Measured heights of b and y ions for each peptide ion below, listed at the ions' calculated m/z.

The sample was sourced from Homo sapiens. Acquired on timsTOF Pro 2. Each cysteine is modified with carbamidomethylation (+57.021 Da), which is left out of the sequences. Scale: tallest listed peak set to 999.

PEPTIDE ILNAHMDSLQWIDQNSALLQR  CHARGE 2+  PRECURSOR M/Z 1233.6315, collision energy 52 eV
416.262 ... 749 (y3)
549.314 ... 843 (b5)
795.382 ... 999 (b7)
929.516 ... 687 (y8)
1044.543 ... 999 (y9)
1123.556 ... 484 (b10)
1157.627 ... 859 (y10)

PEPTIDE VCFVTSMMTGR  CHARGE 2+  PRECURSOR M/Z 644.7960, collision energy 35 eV
260.106 ... 200 (b2)
333.188 ... 139 (y3)
407.175 ... 569 (b3)
464.229 ... 177 (y4)
506.243 ... 177 (b4)
595.269 ... 230 (y5)
607.291 ... 233 (b5)
682.301 ... 364 (y6)
694.323 ... 104 (b6)
783.349 ... 815 (y7)
825.363 ... 210 (b7)
882.417 ... 999 (y8)
1029.486 ... 898 (y9)
1057.452 ... 205 (b9)
1189.516 ... 167 (y10)

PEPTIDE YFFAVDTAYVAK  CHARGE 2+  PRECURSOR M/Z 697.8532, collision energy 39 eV
311.139 ... 999 (b2)
317.218 ... 417 (y3)
458.207 ... 270 (b3)
480.282 ... 188 (y4)
529.245 ... 312 (b4)
551.319 ... 403 (y5)
628.313 ... 211 (b5)
652.366 ... 481 (y6)
767.393 ... 348 (y7)
866.462 ... 619 (y8)
937.499 ... 605 (y9)
1078.488 ... 192 (b9)
1084.567 ... 756 (y10)
1231.636 ... 238 (y11)